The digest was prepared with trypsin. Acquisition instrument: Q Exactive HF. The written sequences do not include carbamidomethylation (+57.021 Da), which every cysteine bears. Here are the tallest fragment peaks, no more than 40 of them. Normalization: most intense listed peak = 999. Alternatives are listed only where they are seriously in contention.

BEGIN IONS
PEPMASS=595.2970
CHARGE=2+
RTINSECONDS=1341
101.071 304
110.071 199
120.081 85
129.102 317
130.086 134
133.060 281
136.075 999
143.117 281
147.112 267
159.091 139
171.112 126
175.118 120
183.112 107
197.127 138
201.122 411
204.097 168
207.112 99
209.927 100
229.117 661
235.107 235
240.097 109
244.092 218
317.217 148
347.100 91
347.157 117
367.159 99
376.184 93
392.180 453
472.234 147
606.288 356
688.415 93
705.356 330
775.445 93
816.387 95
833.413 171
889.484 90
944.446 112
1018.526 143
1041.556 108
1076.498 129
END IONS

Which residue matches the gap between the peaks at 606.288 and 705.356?
The residue mass of valine (V) is 99.068, which matches the gap of 99.068.

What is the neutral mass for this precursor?
M = (m/z − 1.00728) × 2 = 1188.579 Da.

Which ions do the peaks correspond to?
229.117 (b2), 201.122 (a2), 606.288 (y5), 705.356 (y6), 129.102 (y1-H2O), 101.071 (Q immonium), 147.112 (y1), 833.413 (y7), 317.217 (y3), 472.234 (y8-H2O(2+)), 130.086 (y1-NH3), 1076.498 (y9), 944.446 (y8-NH3), 816.387 (y7-NH3), 347.100 (CEG internal)

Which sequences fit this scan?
{"LDQQVCEGIK": 0.99}

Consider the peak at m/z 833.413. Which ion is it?
The ion y7 accounts for m/z 833.413: the last 7 residues (QVCEGIK), charge 1+.